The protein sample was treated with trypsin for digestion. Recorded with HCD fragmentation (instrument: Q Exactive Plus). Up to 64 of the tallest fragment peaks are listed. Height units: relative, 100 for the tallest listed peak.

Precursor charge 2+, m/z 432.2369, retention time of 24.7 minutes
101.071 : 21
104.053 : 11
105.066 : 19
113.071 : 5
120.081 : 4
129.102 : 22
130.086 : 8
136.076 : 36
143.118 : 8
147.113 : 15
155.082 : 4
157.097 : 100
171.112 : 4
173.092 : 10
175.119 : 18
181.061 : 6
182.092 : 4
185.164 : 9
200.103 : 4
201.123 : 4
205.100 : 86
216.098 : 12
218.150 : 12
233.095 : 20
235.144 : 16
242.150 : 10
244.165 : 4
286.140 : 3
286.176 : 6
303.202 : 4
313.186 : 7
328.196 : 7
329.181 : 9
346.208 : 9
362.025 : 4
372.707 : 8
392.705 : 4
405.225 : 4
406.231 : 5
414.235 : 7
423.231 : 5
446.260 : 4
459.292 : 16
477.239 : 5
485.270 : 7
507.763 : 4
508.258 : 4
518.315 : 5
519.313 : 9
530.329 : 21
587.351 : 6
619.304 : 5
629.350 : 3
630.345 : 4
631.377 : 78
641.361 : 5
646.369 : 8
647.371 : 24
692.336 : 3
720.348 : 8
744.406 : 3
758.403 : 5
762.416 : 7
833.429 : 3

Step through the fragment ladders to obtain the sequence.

At charge 2+, a precursor m/z of 432.2369 gives a neutral mass of 862.459 Da.

Starting from water plus a proton (19.018), the y series reads from the C-terminus:
y1 147.113: +128.095 = K
y2 218.150: +71.037 = A
y3 346.208: +128.058 = Q
y4 459.292: +113.084 = L/I
y5 530.329: +71.037 = A
y6 631.377: +101.048 = T
y7 762.416: +131.039 = M
Intact peptide (MH+) less the final y ion: 101.05 = T

The sequence assigned to this spectrum is TMTALQAK, and its computed mass is 862.458 Da. Telling L from I takes more than these masses.

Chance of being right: 99%
What each peak is:
| m/z | ion |
|---|---|
| 101.07 | imm Q |
| 104.05 | imm M |
| 129.10 | y1-H2O |
| 130.09 | y1-NH3 |
| 147.11 | y1 |
| 201.12 | y2-NH3 |
| 205.10 | a2 |
| 218.15 | y2 |
| 233.10 | b2 |
| 286.18 | internal TAL |
| 313.19 | internal ALQ |
| 328.20 | y3-H2O |
| 329.18 | y3-NH3 |
| 346.21 | y3 |
| 372.71 | y7-H2O++ |
| 414.24 | internal TALQ |
| 423.23 | precursor-H2O++ |
| 459.29 | y4 |
| 530.33 | y5 |
| 631.38 | y6 |
| 744.41 | y7-H2O |
| 762.42 | y7 |